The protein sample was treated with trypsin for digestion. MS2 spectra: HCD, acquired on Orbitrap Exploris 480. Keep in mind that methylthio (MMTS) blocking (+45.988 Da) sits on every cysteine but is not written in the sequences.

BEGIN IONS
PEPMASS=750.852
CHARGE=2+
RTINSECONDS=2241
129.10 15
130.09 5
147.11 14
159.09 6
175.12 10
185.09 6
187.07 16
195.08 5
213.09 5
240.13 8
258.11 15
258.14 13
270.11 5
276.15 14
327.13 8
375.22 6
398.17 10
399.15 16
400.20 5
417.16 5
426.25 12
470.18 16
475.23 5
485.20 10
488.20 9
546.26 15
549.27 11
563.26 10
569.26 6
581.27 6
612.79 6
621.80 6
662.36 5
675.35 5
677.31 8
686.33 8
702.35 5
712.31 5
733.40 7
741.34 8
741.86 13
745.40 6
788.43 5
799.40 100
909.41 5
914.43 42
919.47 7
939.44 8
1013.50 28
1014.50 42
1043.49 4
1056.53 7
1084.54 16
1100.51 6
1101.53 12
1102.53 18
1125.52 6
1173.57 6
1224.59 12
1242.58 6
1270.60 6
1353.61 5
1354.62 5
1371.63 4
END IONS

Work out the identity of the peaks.
y1+ at 175.12, internal GE at 187.07, b2-H2O+ at 213.09, internal GEA at 258.11, b3-H2O+ at 270.11, b4-H2O+ at 399.15, y9++ at 400.20, b4+ at 417.16, b5-H2O+ at 470.18, y5+ at 475.23, b5+ at 488.20, y6+ at 546.26, b6-H2O+ at 569.26, y15-H2O++ at 677.31, y15++ at 686.33, y8+ at 702.35, y9+ at 799.40, y10+ at 914.43, y11+ at 1013.50, y12+ at 1084.54, y14+ at 1270.60, y15-NH3+ at 1354.62, y15+ at 1371.63

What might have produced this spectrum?
- ETGEAVDPGVAGAGDR [99%]

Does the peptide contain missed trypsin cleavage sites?
No.

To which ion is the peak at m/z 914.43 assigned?
m/z 914.43 is due to y10+, that is, the last 10 residues (DPGVAGAGDR), charge 1+.

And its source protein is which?
Glutamate-rich 5 (Erich5, F1M6T7), residues 363 to 378.